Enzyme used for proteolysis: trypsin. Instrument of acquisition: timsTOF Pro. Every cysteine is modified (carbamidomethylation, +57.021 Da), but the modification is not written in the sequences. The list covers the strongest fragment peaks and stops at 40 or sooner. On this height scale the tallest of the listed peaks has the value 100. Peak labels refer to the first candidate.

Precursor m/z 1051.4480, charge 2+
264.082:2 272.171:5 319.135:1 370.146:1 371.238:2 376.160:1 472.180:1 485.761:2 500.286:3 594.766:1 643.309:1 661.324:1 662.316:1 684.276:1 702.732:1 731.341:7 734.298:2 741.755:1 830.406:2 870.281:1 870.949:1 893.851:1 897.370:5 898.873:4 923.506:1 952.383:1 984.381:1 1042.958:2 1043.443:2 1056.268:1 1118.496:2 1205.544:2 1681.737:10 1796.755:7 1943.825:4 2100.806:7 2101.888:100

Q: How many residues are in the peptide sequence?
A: The peptide is 18 residues long.

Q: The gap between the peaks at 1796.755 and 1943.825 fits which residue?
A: Delta = 147.070; match: phenylalanine (F) (residue mass 147.068).

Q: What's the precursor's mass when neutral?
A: A neutral mass of 2100.881 Da follows from (m/z − 1.00728) × 2.

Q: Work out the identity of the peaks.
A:
- y2, 272.171
- y3, 371.238
- y4, 500.286
- y6, 731.341
- y7, 830.406
- y9, 1118.496
- y10, 1205.544
- y14, 1681.737
- y15, 1796.755
- y15++, 898.873
- y16, 1943.825
- b7, 734.298
- b8, 897.370
- b9, 984.381
- y10-NH3++, 594.766
- precursor-NH3++, 1042.958
- precursor, 2101.888

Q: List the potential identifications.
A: SAFDPTDYSCQVACEVPR
Chance of being right: 99%

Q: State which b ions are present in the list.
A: b7, b8 and b9.

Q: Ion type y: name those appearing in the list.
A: y2, y3, y4, y6, y7, y9, y10, y14, y15 and y16.